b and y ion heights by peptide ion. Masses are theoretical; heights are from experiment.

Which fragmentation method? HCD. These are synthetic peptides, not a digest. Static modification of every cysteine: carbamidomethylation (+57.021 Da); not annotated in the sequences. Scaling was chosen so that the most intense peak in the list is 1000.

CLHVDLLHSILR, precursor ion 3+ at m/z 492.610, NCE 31
175.12 : 509 [y1]
274.12 : 36 [b2]
288.20 : 332 [y2]
313.19 : 570 [y5²⁺]
369.68 : 32 [b6²⁺]
369.73 : 153 [y6²⁺]
401.29 : 148 [y3]
411.18 : 274 [b3]
426.28 : 162 [y7²⁺]
483.79 : 540 [y8²⁺]
488.32 : 1000 [y4]
494.76 : 87 [b8²⁺]
510.25 : 39 [b4]
533.32 : 167 [y9²⁺]
538.27 : 51 [b9²⁺]
601.85 : 495 [y10²⁺]
625.28 : 188 [b5]
625.38 : 543 [y5]
738.36 : 431 [b6]
738.46 : 70 [y6]
851.44 : 103 [b7]
851.55 : 17 [y7]
966.57 : 255 [y8]
1065.64 : 65 [y9]

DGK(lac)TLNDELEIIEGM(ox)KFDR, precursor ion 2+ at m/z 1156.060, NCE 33
173.06 : 118 [b2]
175.12 : 508 [y1]
290.15 : 82 [y2]
373.17 : 1000 [b3]
437.21 : 161 [y3]
474.22 : 387 [b4]
565.31 : 196 [y4]
769.37 : 342 [y6]
816.37 : 111 [b7]
898.41 : 448 [y7]
1011.49 : 550 [b17²⁺]
1011.49 : 550 [y8]
1098.55 : 140 [y18²⁺]
1124.58 : 396 [y9]
1253.62 : 242 [y10]
1366.70 : 209 [y11]
1413.71 : 95 [b12]
1495.75 : 198 [y12]
1610.77 : 218 [y13]
1724.82 : 238 [y14]

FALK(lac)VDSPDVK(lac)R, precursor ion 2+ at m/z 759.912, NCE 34
175.12 : 188 [y1]
219.11 : 357 [b2]
332.20 : 82 [b3]
375.24 : 60 [y2]
387.21 : 43 [y6²⁺]
474.30 : 186 [y3]
532.31 : 98 [b4]
589.33 : 26 [y4]
594.32 : 45 [y9²⁺]
631.38 : 20 [b5]
650.86 : 17 [y10²⁺]
686.38 : 295 [y11²⁺]
686.38 : 295 [y5]
773.42 : 716 [y6]
888.44 : 997 [y7]
987.51 : 1000 [y8]
1187.63 : 353 [y9]
1300.71 : 115 [y10]

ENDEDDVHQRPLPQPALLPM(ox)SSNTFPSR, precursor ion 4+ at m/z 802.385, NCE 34
175.12 : 287 [y1]
244.09 : 50 [b2]
262.15 : 64 [y2]
304.16 : 166 [y5²⁺]
359.12 : 45 [b3]
359.20 : 721 [y3]
506.27 : 400 [y4]
558.59 : 67 [b14³⁺]
570.26 : 924 [y10²⁺]
607.32 : 357 [y5]
718.22 : 66 [b6]
721.36 : 487 [y6]
722.36 : 180 [b19³⁺]
724.82 : 128 [b12²⁺]
773.35 : 187 [b13²⁺]
800.38 : 50 [b21³⁺]
808.39 : 354 [y7]
837.38 : 962 [b14²⁺]
885.91 : 170 [b15²⁺]
895.43 : 1000 [y8]
921.42 : 860 [b16²⁺]
954.34 : 157 [b8]
977.97 : 778 [b17²⁺]
1034.51 : 427 [b18²⁺]
1042.46 : 245 [y9]
1082.40 : 67 [b9]
1139.52 : 832 [y10]
1238.50 : 109 [b10]
1448.64 : 251 [b12]
1673.75 : 130 [b14]

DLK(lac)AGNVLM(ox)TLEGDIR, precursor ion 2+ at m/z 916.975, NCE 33
175.12 : 239 [y1]
229.12 : 128 [b2]
288.20 : 1000 [y2]
403.23 : 30 [y3]
429.23 : 830 [b3]
460.25 : 266 [y4]
500.27 : 78 [b4]
557.29 : 37 [b5]
589.29 : 212 [y5]
671.34 : 31 [b6]
702.38 : 160 [y6]
770.40 : 128 [b7]
803.43 : 295 [y7]
950.46 : 240 [y8]
1030.52 : 17 [b9]
1063.55 : 403 [y9]
1162.61 : 148 [y10]
1276.66 : 107 [y11]
1333.68 : 411 [y12]
1404.72 : 398 [y13]
1604.83 : 42 [y14]

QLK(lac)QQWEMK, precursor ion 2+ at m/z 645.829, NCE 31
147.11 : 1000 [y1]
242.15 : 272 [b2]
278.15 : 711 [y2]
349.70 : 25 [b5²⁺]
442.27 : 155 [b3]
525.26 : 106 [y7²⁺]
570.32 : 71 [b4]
593.28 : 414 [y4]
698.38 : 42 [b5]
721.33 : 396 [y5]
849.39 : 251 [y6]
1049.51 : 397 [y7]
1162.59 : 55 [y8]

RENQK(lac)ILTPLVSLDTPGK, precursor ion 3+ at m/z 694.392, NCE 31
147.11 : 700 [y1]
204.13 : 96 [y2]
301.19 : 868 [y3]
359.19 : 1000 [y7²⁺]
364.69 : 972 [b5²⁺]
400.19 : 73 [b3]
402.23 : 243 [y4]
421.23 : 266 [b6²⁺]
477.77 : 197 [b7²⁺]
513.80 : 210 [y10²⁺]
517.26 : 142 [y5]
528.25 : 112 [b4]
528.30 : 546 [b8²⁺]
630.35 : 116 [y6]
717.38 : 882 [y7]
726.41 : 166 [b12²⁺]
728.37 : 837 [b5]
816.45 : 405 [y8]
841.45 : 906 [b6]
890.99 : 54 [b15²⁺]
929.53 : 290 [y9]
939.52 : 74 [b16²⁺]
954.54 : 348 [b7]
1026.58 : 880 [y10]
1055.58 : 717 [b8]
1127.63 : 296 [y11]
1240.71 : 78 [y12]
1265.72 : 47 [b10]

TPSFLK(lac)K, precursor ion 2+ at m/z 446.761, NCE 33
147.11 : 264 [y1]
199.11 : 208 [b2]
286.14 : 34 [b3]
304.19 : 16 [y4²⁺]
347.23 : 597 [y2]
396.24 : 778 [y6²⁺]
433.21 : 12 [b4]
460.31 : 387 [y3]
607.38 : 367 [y4]
694.41 : 1000 [y5]
791.47 : 202 [y6]

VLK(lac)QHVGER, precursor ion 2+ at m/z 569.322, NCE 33
175.12 : 235 [y1]
213.16 : 144 [b2]
299.16 : 106 [y5²⁺]
361.18 : 501 [y3]
413.28 : 228 [b3]
460.25 : 354 [y4]
463.25 : 878 [y7²⁺]
519.79 : 630 [y8²⁺]
597.31 : 885 [y5]
678.39 : 97 [b5]
725.37 : 615 [y6]
925.48 : 1000 [y7]
1038.57 : 115 [y8]